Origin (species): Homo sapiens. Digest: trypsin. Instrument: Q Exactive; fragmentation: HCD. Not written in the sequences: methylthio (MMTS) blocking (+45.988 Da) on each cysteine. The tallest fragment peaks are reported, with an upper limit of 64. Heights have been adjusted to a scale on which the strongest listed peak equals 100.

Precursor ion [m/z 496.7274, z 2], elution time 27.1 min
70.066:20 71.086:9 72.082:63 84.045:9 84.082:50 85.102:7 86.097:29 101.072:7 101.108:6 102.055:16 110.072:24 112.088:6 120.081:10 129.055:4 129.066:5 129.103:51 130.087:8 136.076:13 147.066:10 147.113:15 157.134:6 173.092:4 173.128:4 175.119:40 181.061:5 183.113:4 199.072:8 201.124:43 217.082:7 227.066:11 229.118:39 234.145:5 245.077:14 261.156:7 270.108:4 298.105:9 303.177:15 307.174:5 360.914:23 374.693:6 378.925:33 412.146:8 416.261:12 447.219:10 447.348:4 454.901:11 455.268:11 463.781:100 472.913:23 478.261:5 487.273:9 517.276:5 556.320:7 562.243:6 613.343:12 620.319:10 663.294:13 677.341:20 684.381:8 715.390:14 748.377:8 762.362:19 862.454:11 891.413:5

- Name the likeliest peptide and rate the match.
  {"EDAGGM(ox)IQR": "99%"}

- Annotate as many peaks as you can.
  E-H2O immonium at 84.045, L/I immonium at 86.097, Q immonium at 101.072, a_1 at 102.055, R-NH3 immonium at 112.088, y_1 at 175.119, a_2 at 217.082, b_2-H2O at 227.066, b_2 at 245.077, b_3-H2O at 298.105, y_2 at 303.177, y_7(2+) at 374.693, b_5-H2O at 412.146, y_3 at 416.261, y_5-CH4SO at 556.320, y_6-CH4SO at 613.343, y_5 at 620.319, y_6 at 677.341, y_7-CH4SO at 684.381, y_7 at 748.377

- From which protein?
  Stalled ribosome sensor GCN1 (GCN1, Q92616), residues 1372 to 1380.

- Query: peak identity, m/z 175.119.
  m/z 175.119 is y_1: the last residue (R), charge 1+.

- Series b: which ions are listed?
  b2.